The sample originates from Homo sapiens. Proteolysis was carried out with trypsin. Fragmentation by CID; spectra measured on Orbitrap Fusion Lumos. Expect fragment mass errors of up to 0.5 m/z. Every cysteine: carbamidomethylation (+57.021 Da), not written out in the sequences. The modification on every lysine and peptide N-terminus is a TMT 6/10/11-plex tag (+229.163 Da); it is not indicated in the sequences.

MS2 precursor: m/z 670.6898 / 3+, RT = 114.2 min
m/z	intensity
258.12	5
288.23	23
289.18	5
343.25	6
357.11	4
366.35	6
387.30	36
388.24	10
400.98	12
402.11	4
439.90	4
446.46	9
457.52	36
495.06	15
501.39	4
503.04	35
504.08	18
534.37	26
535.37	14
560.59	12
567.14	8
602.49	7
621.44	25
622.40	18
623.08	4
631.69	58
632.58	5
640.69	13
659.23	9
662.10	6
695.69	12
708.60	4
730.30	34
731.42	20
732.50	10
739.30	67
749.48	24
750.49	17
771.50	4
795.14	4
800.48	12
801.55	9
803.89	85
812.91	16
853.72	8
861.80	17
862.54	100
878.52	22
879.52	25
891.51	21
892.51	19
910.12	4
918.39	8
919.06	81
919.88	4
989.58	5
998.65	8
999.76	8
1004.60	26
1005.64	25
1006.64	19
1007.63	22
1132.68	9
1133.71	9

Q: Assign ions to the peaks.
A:
y2	288.23
y3	387.30
y4	534.37
y5	621.44
y6	749.48
y7	878.52
y7 2+	439.90
y9 2+	560.59
y10 2+	640.69
b3	501.39
b4	602.49
b6	891.51
b6 2+	446.46
b7	1004.60
b7 2+	503.04
b8	1132.68
b8 2+	567.14
b9 2+	631.69
b11 2+	739.30
y8-NH3	989.58
y3 isotope	388.24

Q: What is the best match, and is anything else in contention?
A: VTATECIQEQSFVIR (prob. 0.99)

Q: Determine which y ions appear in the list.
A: y2, y3, y4, y5, y6, y7, y9 and y10.